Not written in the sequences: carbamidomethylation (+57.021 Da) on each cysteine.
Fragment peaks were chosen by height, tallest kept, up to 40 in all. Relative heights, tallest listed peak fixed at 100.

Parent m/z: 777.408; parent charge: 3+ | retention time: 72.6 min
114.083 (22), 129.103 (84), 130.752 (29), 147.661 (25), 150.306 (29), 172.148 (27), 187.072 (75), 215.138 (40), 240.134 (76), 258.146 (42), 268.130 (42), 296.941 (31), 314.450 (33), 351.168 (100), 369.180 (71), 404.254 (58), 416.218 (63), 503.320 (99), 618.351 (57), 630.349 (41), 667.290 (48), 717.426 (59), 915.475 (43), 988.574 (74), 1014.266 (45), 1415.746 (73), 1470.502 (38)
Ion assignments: 129.103 (y1-H2O); 187.072 (b2); 258.146 (a3); 268.130 (b3-H2O); 369.180 (b4-H2O); 404.254 (y4); 416.218 (internal SEKA); 503.320 (y5); 618.351 (y6); 717.426 (y7); 915.475 (b9); 988.574 (y10); 1415.746 (y14)
Rank 1: EGVTLSEKAPNSEGTLVDVGLSK
Reliability: 0.90
Modifications: none | Backbone bonds with an ion: 7 of 22 | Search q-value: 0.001 | Measured neutral mass: 2329.202 Da

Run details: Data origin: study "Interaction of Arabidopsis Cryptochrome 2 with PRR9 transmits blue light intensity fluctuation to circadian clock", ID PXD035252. Species: Arabidopsis thaliana. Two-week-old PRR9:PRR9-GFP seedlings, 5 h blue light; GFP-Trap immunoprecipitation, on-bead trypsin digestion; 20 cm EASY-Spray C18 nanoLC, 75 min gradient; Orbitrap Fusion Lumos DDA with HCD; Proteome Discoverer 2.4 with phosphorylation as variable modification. The sample: genotype: PRR9:PRR9-GFP transgenic; material: seedlings; treatment: blue light 40 µmol m-2 s-1; time: 5 h blue light from ZT0 (ZT5); medium: MS medium with 3% sucrose; extract: GFP-Trap immunoprecipitation of PRR9-GFP, on-bead trypsin digest. The protease here was trypsin. Instrument = Orbitrap Fusion Lumos; fragmentation = HCD.